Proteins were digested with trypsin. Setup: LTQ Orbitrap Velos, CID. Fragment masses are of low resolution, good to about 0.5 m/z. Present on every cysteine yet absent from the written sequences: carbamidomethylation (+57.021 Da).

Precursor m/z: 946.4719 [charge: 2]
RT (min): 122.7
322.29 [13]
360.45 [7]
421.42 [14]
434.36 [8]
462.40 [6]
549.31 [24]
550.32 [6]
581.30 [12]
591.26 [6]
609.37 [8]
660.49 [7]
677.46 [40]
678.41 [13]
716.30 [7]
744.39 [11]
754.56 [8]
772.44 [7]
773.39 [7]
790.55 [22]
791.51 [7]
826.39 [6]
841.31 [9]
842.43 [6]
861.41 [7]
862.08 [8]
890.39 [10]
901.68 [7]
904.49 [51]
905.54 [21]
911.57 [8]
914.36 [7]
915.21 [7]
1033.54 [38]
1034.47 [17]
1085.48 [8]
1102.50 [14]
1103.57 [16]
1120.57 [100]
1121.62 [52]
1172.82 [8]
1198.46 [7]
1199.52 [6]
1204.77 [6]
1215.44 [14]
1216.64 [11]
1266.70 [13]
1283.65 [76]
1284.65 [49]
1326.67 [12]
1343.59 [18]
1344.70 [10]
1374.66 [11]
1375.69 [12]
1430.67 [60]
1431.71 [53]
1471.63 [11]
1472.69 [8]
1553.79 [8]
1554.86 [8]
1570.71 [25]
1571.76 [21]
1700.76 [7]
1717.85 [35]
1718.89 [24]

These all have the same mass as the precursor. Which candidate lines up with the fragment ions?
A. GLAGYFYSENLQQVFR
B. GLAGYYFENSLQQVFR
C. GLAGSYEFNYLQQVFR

(A)
Number of matched b and y ions: 22 for A, 19 for B and 14 for C.

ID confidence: almost certain
Identified fragments:
322.29 → y2
421.42 → y3
434.36 → a5
462.40 → b5
549.31 → y4
550.32 → y4 isotope
581.30 → a6
591.26 → b6-H2O
609.37 → b6
660.49 → y5-NH3
677.46 → y5
678.41 → y5 isotope
744.39 → a7
754.56 → b7-H2O
790.55 → y6
791.51 → y6 isotope
826.39 → y13^2
841.31 → b8-H2O
861.41 → y14^2
904.49 → y7
905.54 → y7 isotope
1033.54 → y8
1034.47 → y8 isotope
1085.48 → b10-NH3
1102.50 → b10
1103.57 → y9-NH3
1120.57 → y9
1121.62 → y9 isotope
1198.46 → b11-NH3
1199.52 → b11-NH3 isotope
1215.44 → b11
1216.64 → b11 isotope
1266.70 → y10-NH3
1283.65 → y10
1284.65 → y10 isotope
1326.67 → b12-NH3
1343.59 → b12
1344.70 → b12 isotope
1430.67 → y11
1431.71 → y11 isotope
1471.63 → b13
1472.69 → b13 isotope
1553.79 → b14-NH3
1554.86 → b14-NH3 isotope
1570.71 → b14
1571.76 → b14 isotope
1700.76 → b15-NH3
1717.85 → b15
1718.89 → b15 isotope